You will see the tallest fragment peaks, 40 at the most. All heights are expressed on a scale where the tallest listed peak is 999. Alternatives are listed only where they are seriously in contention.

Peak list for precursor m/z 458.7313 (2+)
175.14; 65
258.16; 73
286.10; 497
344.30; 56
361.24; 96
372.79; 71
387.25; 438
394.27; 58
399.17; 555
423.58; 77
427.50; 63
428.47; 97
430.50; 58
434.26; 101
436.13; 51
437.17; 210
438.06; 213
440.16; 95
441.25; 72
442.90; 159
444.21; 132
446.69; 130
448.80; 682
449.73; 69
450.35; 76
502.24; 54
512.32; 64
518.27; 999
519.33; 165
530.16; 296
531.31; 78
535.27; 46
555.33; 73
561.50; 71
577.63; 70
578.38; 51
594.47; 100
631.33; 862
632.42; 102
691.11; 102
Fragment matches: 175.14: y1 +R | 387.25: y3 +PD | 518.27: y4 +M | 631.33: y5 +L | 372.79: y6 2+ +L | 286.10: b3 +DGL | 399.17: b4 +L | 530.16: b5 +M | 512.32: b5-H2O | 258.16: a3 | 502.24: a5 | 519.33: y4 M+1 | 531.31: b5 M+1 | 632.42: y5 M+1
First choice: DGLLMPDR 0.99
Mods: none
Elemental formula: C38H65N11O13S
Mass error: -0.4 ppm
Share of listed intensity explained: 59%
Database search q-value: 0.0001
From protein: Small ribosomal subunit protein uS5 C-terminal domain-containing protein (Tb10.70.0530, Q38AX6)
Protein positions: 322-329
Species: Trypanosoma brucei
Neutral mass: 915.448 Da

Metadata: The sample analysed here came from Trypanosoma brucei brucei TREU927. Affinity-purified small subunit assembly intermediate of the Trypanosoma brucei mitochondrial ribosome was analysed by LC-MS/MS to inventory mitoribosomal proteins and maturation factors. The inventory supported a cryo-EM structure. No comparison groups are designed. Sample details: strain: TREU927; material: affinity-purified mitoribosomal small subunit assembly intermediate. The peptides come from proteins digested with trypsin. Instrument: LTQ Orbitrap Elite. Fragment masses are of low resolution, good to about 0.5 m/z.